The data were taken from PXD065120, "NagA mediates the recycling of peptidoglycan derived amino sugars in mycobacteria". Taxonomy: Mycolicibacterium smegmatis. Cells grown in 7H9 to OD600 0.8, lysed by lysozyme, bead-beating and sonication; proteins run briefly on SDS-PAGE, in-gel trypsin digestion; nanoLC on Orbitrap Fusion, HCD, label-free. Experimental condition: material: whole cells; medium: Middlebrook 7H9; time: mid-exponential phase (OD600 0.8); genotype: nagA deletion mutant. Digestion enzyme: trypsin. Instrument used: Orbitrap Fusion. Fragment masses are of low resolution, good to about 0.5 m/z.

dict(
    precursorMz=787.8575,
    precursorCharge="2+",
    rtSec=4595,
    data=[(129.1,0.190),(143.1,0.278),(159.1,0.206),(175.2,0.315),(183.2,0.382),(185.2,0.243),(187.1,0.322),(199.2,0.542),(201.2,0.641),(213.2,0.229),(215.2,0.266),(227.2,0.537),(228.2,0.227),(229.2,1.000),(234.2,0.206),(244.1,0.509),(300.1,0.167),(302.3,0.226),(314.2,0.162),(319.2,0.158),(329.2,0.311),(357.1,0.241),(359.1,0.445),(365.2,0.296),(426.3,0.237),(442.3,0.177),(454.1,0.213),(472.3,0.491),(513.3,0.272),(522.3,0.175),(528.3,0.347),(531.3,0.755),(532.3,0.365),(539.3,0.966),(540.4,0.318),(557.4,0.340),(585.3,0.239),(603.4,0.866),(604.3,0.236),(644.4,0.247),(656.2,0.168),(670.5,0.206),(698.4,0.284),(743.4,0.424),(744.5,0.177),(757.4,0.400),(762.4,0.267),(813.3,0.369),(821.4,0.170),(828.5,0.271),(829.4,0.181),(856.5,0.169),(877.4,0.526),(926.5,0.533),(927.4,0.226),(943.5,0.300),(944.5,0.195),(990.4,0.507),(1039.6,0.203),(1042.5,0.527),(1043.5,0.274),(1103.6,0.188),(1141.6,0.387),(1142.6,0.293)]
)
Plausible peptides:
1. LDAGDIIDSM(ox)YMSK 98%
Molecular formula: C66H107N15O25S2
Calculated mass: 1573.7004 Da
Cleavages seen: 10 of 13
Protein: Isocitrate dehydrogenase [NADP] (MSMEG_1654, A0QSZ3)
Protein positions: 218-231
Observed mass: 1573.700 Da
Assignments:
229.2 b2
201.2 a2
877.4 y7
990.4 y8
472.3 b5
813.3 b8
528.3 y4
329.2 a4
365.2 y3
698.4 b7
762.4 y6
357.1 b4
585.3 b6
454.1 b5-18
234.2 y2
129.1 y1-18
1103.6 y9
300.1 b3